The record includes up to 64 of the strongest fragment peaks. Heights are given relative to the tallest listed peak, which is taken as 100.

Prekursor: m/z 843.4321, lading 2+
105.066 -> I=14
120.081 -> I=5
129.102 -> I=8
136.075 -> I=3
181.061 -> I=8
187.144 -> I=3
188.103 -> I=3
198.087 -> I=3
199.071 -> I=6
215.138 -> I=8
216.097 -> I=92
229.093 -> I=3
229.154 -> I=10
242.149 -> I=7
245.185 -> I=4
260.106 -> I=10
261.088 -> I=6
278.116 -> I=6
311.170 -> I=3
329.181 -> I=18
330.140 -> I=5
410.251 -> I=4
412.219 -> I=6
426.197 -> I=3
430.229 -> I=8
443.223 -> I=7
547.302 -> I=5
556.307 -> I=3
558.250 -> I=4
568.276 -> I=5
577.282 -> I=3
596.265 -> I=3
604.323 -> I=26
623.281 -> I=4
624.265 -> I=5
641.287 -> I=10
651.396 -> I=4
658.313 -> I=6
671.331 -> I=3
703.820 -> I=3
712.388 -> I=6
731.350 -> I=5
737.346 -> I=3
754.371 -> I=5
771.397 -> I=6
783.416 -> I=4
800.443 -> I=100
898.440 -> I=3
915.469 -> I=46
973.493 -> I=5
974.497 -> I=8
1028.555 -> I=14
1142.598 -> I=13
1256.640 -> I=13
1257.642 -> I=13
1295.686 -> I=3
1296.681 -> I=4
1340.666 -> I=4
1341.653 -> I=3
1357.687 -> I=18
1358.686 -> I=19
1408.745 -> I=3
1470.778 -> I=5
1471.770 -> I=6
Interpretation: SQITNNIDPVGRIQM, near certain
Calculated monoisotopic mass: 1684.8567 Da
Intensity explained: 81%
Bond coverage: 10 of 14
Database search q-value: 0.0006
Observed mass: 1684.850 Da
Ion assignments: 187.144 -> IT-CO internal, 188.103 -> a2+, 198.087 -> b2-H2O+, 199.071 -> b2-NH3+, 215.138 -> IT internal, 216.097 -> b2+, 229.093 -> NN internal, 242.149 -> QI internal, 260.106 -> y2-H2O+, 261.088 -> y2-NH3+, 278.116 -> y2+, 311.170 -> b3-H2O+, 329.181 -> b3+, 330.140 -> TNN internal, 410.251 -> PVGR internal, 412.219 -> b4-H2O+, 430.229 -> b4+, 443.223 -> ITNN internal, 547.302 -> y4+, 604.323 -> y5+, 641.287 -> b6-NH3+, 651.396 -> PVGRIQ internal, 658.313 -> b6+, 754.371 -> b7-NH3+, 771.397 -> b7+, 783.416 -> y7-NH3+, 800.443 -> y7+, 898.440 -> y8-NH3+, 915.469 -> y8+, 1028.555 -> y9+, 1142.598 -> y10+, 1256.640 -> y11+, 1257.642 -> y11+ iso1, 1340.666 -> y12-NH3+, 1357.687 -> y12+, 1358.686 -> y12+ iso1, 1408.745 -> b13+, 1470.778 -> y13+, 1471.770 -> y13+ iso1

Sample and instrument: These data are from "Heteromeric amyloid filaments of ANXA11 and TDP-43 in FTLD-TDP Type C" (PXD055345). The sample comes from Homo sapiens. Conditions of this sample: material: prefrontal cortex, sarkosyl-insoluble filament extract; clinical group: FTLD-TDP type C; extract: sarkosyl-insoluble, chymotrypsin digest; fraction: 4. Proteins were proteolysed with chymotrypsin. Spectra were acquired by HCD fragmentation; the instrument was Q Exactive Plus.